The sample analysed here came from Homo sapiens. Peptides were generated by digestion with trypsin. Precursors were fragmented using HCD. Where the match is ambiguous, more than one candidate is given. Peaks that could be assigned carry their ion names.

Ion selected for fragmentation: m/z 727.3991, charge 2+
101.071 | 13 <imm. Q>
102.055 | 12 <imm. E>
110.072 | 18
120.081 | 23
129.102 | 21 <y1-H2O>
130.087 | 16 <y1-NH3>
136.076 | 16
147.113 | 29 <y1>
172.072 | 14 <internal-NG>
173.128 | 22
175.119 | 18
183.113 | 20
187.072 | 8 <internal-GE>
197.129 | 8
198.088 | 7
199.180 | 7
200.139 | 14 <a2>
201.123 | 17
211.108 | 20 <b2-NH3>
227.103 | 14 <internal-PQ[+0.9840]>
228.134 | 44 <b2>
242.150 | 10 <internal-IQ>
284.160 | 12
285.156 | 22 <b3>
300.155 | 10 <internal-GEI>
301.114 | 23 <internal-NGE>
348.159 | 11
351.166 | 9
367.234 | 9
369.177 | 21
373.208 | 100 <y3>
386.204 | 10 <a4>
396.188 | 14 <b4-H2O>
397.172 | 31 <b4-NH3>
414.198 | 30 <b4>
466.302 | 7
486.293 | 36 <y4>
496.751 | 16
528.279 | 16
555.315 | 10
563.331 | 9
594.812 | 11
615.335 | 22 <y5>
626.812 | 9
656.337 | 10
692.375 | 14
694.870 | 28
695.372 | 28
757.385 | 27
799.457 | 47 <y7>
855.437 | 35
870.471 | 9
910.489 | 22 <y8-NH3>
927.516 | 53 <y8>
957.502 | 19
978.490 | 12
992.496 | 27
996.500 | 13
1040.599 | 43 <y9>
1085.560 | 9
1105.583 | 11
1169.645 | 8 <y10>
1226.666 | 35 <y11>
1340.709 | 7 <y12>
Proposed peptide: LNGEIQALELPQ[+0.9840]K
Assignment confidence: secure
Formula: C64H108N16O22; Theoretical neutral mass: 1452.7824 Da; Explained intensity: 57%; Measured neutral mass: 1452.784 Da